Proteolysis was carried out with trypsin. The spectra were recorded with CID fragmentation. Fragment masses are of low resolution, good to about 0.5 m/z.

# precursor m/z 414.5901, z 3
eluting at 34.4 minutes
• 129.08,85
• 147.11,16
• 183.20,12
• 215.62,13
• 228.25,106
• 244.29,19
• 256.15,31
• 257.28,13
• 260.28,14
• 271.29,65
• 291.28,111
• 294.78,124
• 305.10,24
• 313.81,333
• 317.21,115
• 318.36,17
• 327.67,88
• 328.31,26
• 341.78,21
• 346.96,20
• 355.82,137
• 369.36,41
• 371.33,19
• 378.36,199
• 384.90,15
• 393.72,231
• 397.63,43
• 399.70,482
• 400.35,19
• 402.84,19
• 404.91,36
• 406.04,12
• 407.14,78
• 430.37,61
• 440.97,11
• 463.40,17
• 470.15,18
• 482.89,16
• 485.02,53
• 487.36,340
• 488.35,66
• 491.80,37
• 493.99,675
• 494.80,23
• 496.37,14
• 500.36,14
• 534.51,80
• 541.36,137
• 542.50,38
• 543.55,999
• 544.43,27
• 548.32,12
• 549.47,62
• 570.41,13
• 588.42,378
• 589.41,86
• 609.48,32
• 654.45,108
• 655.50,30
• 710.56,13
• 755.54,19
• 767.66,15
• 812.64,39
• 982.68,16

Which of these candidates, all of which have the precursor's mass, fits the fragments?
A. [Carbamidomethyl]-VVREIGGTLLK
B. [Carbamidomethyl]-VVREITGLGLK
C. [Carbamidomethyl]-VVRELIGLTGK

[Carbamidomethyl]-VVREITGLGLK (B).

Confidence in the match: fairly high
Annotation: a2 at 228.25 | b2 at 256.15 | b4^2 at 271.29 | y6^2 at 294.78 | y3 at 317.21 | b5^2 at 327.67 | b6-H2O^2 at 369.36 | b6^2 at 378.36 | y4 at 430.37 | y9-H2O^2 at 485.02 | y5 at 487.36 | y5 iso1 at 488.35 | b9^2 at 491.80 | y9^2 at 493.99 | y10-H2O^2 at 534.51 | b4 at 541.36 | b4 iso1 at 542.50 | y10^2 at 543.55 | y6 at 588.42 | y6 iso1 at 589.41 | b5 at 654.45 | b5 iso1 at 655.50